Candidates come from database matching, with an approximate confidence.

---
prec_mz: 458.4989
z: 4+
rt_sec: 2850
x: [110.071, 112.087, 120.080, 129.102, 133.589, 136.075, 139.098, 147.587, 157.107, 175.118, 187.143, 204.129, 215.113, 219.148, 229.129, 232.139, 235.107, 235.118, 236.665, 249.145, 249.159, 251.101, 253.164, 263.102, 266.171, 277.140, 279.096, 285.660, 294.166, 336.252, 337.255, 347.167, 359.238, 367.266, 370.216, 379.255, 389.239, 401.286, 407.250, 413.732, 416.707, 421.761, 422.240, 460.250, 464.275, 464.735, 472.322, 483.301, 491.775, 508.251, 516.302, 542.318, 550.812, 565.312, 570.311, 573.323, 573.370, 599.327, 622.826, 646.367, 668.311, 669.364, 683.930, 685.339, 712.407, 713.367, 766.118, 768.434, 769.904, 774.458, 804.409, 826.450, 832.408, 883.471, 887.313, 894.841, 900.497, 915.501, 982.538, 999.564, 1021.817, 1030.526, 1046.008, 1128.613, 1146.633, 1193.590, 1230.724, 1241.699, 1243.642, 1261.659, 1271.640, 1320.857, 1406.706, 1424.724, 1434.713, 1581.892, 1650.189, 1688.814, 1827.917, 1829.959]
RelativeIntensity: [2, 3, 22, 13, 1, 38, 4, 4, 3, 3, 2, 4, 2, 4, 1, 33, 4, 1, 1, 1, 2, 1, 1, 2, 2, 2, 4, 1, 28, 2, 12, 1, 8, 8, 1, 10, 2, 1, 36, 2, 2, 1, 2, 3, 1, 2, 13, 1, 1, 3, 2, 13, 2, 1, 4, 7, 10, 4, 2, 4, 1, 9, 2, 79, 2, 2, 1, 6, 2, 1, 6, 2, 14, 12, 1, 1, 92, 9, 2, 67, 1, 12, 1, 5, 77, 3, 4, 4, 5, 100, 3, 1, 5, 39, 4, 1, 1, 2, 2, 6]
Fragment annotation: y1 +R (175.12) | y2 +G (232.14) | y3 +D (347.17) | y4 +L (460.25) | y7²⁺ +NIR (422.24) | y8 +G (900.50) | y9 +V (999.56) | y10 +F (1146.63) | y11 +D (1261.66) | y12 +Y (1424.72) | b2 +RH (294.17) | b2²⁺ (147.59) | b3 +L (407.25) | b3²⁺ (204.13) | b4 +Y (570.31) | b4²⁺ (285.66) | b5 +D (685.34) | b6 +F (832.41) | b6²⁺ (416.71) | y1-H2O (157.11) | y2-NH3 (215.11) | y5-NH3 (599.33) | y6-NH3 (712.41) | y7-NH3 (826.45) | y7-NH3²⁺ (413.73) | y8-NH3 (883.47) | y9-NH3 (982.54) | y9-NH3²⁺ (491.78) | y10-H2O (1128.61) | y10-NH3²⁺ (565.31) | y11-H2O (1243.64) | y11-NH3²⁺ (622.83) | y12-H2O (1406.71) | b2-NH3 (277.14) | b3-H2O (389.24) | b5-NH3 (668.31) | a2 (266.17) | a3 (379.26) | a4 (542.32) | a6 (804.41) | internal-DF-CO (235.11) | internal-YD-CO (251.10) | internal-DF (263.10) | internal-YD (279.10) | imm H (110.07) | imm R-NH3 (112.09) | imm F (120.08) | imm Y (136.08)
First choice: RHLYDFVGNIRLDGR
How sure: 99%
Lower-ranked matches: none
Molecular formula: C81H127N27O22
Intensity explained: 80%
Cleavages seen: 11 of 14
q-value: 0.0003
Precursor neutral mass: 1829.966 Da
Order not fixed by the main ion series: R1-H2, N9-R11

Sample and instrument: The sample analysed here came from Bos taurus. Cell lysis, BoLA-I depletion then BoLA-DR immunoaffinity capture (ILA-21), acid elution, RP-HPLC fractionation with odd/even pooling; nanoLC-MS/MS on PepMap C18, HCD top20 on Orbitrap Fusion Lumos or Q Exactive HF-X. Digestion protocol: none (no protease).